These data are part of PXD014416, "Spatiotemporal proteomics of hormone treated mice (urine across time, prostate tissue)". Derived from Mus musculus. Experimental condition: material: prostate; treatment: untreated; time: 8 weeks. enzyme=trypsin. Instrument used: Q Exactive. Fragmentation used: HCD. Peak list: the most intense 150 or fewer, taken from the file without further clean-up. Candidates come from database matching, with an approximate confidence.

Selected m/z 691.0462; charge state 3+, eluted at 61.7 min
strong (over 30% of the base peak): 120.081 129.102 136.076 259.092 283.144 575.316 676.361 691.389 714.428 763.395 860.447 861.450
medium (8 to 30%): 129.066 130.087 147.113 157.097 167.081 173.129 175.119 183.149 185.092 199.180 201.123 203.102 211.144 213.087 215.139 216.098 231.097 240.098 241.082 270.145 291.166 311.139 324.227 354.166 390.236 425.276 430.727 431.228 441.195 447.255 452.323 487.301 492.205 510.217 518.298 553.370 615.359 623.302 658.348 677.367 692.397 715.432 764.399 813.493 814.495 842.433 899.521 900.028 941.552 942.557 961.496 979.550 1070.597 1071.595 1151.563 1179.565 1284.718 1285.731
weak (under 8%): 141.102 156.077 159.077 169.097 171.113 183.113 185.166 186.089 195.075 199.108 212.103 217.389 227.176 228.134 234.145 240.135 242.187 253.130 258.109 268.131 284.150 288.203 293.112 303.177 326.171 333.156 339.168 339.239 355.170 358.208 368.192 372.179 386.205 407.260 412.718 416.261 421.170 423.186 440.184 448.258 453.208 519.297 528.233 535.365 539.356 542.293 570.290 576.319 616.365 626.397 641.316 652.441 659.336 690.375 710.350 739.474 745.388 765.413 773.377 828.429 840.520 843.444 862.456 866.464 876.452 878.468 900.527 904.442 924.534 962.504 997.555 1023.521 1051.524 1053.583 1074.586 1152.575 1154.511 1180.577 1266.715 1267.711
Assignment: EELSSLKPILTPSTGAGVGSK (0.99)
Molecular formula: C90H155N23O32
Calculated monoisotopic mass: 2070.1208 Da
Precursor error: -2.0 ppm
Share of listed intensity explained: 43%
Bonds covered: 15 of 20
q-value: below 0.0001
Taxon: Mus musculus
Measured neutral mass: 2070.117 Da
Annotated peaks:
| m/z | ion |
|---|---|
| 129.102 | y1-H2O+ |
| 130.087 | y1-NH3+ |
| 147.113 | y1+ |
| 186.089 | internal GAG |
| 228.134 | internal AGV |
| 231.097 | a2+ |
| 234.145 | y2+ |
| 241.082 | b2-H2O+ |
| 259.092 | b2+ |
| 291.166 | y3+ |
| 324.227 | internal PIL |
| 339.239 | internal LKP |
| 354.166 | b3-H2O+ |
| 355.170 | b3-H2O+ M+1 |
| 372.179 | b3+ |
| 390.236 | y4+ |
| 425.276 | internal PILT |
| 430.727 | y10++ |
| 431.228 | y10++ M+1 |
| 441.195 | b4-H2O+ |
| 447.255 | y5+ |
| 448.258 | y5+ M+1 |
| 452.323 | internal LKPI |
| 518.298 | y6+ |
| 519.297 | y6+ M+1 |
| 528.233 | b5-H2O+ |
| 575.316 | y7+ |
| 576.319 | y7+ M+1 |
| 641.316 | b6-H2O+ |
| 658.348 | y8-H2O+ |
| 676.361 | y8+ |
| 677.367 | y8+ M+1 |
| 745.388 | y9-H2O+ |
| 763.395 | y9+ |
| 764.399 | y9+ M+1 |
| 842.433 | y10-H2O+ |
| 860.447 | y10+ |
| 861.450 | y10+ M+1 |
| 862.456 | y10+ M+2 |
| 866.464 | b8-H2O+ |
| 961.496 | y11+ |
| 962.504 | y11+ M+1 |
| 979.550 | b9-H2O+ |
| 997.555 | b9+ |
| 1074.586 | y12+ |
| 1266.715 | y14-H2O+ |
| 1267.711 | y14-H2O+ M+1 |
| 1284.718 | y14+ |
| 1285.731 | y14+ M+1 |